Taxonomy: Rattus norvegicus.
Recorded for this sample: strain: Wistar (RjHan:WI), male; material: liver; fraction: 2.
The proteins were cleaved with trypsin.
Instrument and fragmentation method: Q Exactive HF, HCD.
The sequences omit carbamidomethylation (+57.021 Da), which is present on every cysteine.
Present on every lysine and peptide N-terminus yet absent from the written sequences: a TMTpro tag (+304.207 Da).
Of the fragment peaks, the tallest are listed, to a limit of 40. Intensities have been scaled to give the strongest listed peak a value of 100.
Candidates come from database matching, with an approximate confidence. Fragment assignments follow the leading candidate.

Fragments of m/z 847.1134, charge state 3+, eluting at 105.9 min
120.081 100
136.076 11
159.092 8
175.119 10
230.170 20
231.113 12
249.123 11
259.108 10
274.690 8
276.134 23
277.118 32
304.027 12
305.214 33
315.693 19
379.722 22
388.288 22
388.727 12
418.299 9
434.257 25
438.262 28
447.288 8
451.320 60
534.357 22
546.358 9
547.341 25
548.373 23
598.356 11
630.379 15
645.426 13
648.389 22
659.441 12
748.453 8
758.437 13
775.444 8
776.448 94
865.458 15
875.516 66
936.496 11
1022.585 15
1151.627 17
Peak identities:
451.32: y1 +K
598.36: y2 +M[+15.9949]
434.26: b1 +E
547.34: b2 +L
648.39: b3 +T
776.45: b4 +Q
875.52: b5 +V
1022.59: b6 +F
1151.63: b7 +E
534.36: y2-CH4SO
865.46: y5-CH4SO
936.50: y6-CH4SO
630.38: b3-H2O
758.44: b4-H2O
748.45: a4
249.12: int. FE-CO
259.11: int. FE-H2O
276.13: int. FQ
277.12: int. FE
120.08: imm(F)
305.21: tag ion
Peptide matches:
* ELTQVFEFQLASEDM[+15.9949]K	0.99
Mods: oxidation on M15
Elemental formula: C101[13C]14H181N21[15N]4O36S
Matched intensity: 70%
Backbone bonds with an ion: 9 of 15
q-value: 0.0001
Neutral mass: 2538.318 Da